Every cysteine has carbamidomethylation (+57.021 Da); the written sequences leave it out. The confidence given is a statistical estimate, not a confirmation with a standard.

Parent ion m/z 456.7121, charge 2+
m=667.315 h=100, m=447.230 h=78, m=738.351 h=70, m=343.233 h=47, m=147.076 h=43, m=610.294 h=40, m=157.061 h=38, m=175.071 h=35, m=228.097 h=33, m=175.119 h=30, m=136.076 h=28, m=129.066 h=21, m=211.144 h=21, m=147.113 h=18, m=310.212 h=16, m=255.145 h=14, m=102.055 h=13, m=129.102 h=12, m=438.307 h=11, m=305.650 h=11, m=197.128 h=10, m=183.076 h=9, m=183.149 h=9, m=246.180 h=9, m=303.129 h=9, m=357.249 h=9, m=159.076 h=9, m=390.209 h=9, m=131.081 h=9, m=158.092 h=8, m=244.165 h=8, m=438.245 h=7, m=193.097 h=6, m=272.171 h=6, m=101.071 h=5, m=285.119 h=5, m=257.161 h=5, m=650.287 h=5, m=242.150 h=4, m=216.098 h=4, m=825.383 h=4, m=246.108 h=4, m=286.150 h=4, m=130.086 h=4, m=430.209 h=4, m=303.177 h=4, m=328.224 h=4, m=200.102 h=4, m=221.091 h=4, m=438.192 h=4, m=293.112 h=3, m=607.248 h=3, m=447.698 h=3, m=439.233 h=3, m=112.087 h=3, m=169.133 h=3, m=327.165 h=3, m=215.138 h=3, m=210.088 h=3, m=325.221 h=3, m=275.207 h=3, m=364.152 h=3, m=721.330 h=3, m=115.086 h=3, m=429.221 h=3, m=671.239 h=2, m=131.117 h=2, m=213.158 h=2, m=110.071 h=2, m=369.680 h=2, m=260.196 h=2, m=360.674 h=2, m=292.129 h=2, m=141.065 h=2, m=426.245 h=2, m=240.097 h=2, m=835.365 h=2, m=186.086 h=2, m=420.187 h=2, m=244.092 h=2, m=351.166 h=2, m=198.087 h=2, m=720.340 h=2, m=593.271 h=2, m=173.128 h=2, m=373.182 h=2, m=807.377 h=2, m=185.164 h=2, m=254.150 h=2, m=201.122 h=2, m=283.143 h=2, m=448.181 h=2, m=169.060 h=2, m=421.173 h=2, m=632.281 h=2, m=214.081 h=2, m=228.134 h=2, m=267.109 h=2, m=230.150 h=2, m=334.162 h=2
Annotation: 175.119 = y1 +R; 303.177 = y2 +Q; 390.209 = y3 +S; 447.230 = y4 +G; 610.294 = y5 +Y; 305.650 = y5²⁺; 667.315 = y6 +G; 334.162 = y6²⁺; 738.351 = y7 +A; 369.680 = y7²⁺; 825.383 = y8 +S; 175.071 = b2 +SS; 246.108 = b3 +A; 303.129 = b4 +G; 158.092 = y1-NH3; 286.150 = y2-NH3; 373.182 = y3-NH3; 429.221 = y4-H2O; 593.271 = y5-NH3; 650.287 = y6-NH3; 720.340 = y7-H2O; 721.330 = y7-NH3; 360.674 = y7-H2O²⁺; 807.377 = y8-H2O; 157.061 = b2-H2O; 228.097 = b3-H2O; 285.119 = b4-H2O; 448.181 = b5-H2O; 147.076 = a2; 129.066 = AG internal; 131.081 = SA-CO internal; 141.065 = SA-H2O internal; 159.076 = SA internal; 193.097 = GY-CO internal; 198.087 = SQ-H2O internal; 216.098 = SQ internal; 221.091 = GY internal; 292.129 = AGY internal; 101.071 = Q immonium; 112.087 = R-NH3 immonium; 136.076 = Y immonium
Rank 1: SSAGYGSQR
Assignment confidence: firm
Could also be: none
Elemental formula: C36H57N13O15
Share of listed intensity explained: 66%
Bonds covered: 8 of 8
Order taken from the database: none

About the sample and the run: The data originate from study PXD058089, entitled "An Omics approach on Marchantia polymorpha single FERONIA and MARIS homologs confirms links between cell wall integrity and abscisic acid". The sample material stems from Marchantia polymorpha. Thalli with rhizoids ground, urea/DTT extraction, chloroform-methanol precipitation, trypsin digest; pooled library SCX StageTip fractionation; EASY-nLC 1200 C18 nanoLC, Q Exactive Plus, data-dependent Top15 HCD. Sample conditions: run type: fraction series; material: thallus with rhizoids; pooled conditions: Tak-1, Tak-2, Mpfer-1, Mpmri-1; extract: strong cation exchange fractionation; fraction: SCX fraction 5. For digestion, trypsin was used. Instrument: Q Exactive Plus (fragmentation by HCD).